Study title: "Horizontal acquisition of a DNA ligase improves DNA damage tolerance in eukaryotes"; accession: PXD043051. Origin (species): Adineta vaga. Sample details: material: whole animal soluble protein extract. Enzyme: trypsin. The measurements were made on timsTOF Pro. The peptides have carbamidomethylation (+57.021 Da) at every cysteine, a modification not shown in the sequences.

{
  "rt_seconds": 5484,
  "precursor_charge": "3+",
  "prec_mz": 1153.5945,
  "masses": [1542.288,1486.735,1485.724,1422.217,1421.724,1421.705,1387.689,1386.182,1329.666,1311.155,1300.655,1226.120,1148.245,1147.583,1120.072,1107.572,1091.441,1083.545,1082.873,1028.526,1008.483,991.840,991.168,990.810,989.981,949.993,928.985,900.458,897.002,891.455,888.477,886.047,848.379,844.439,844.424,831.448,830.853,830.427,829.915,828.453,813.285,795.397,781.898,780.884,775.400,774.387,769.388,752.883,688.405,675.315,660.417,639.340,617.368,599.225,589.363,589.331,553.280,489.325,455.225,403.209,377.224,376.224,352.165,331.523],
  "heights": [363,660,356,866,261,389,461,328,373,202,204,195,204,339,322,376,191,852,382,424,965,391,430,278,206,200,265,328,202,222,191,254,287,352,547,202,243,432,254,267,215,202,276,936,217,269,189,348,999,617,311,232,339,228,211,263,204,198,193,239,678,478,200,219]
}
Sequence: VLYLGAAN(deam)GTTVSHVSDIVGPEGLVYAVEFSHR - 0.30; or another sequence or form - 0.70
Precursor neutral mass: 3457.762 Da
Interpreted peaks: 675.32 = y5 | 774.39 = y6 | 1008.48 = y8 | 1107.57 = y9 | 639.34 = y11^2+ | 780.88 = y14^2+ | 830.43 = y15^2+ | 1386.18 = y26^2+ | 1421.71 = y27^2+ | 1485.72 = y29^2+ | 1542.29 = y30^2+ | 1082.87 = y31^3+ | 376.22 = b3 | 617.37 = b6 | 688.41 = b7 | 900.46 = b18^2+ | 949.99 = b19^2+ | 1120.07 = b23^2+ | 1226.12 = b25^2+ | 1486.74 = y13-NH3 | 1028.53 = y19-H2O^2+ | 891.46 = b18-H2O^2+ | 1147.58 = prec-H2O^3+ | 1422.22 = y27^2+ iso1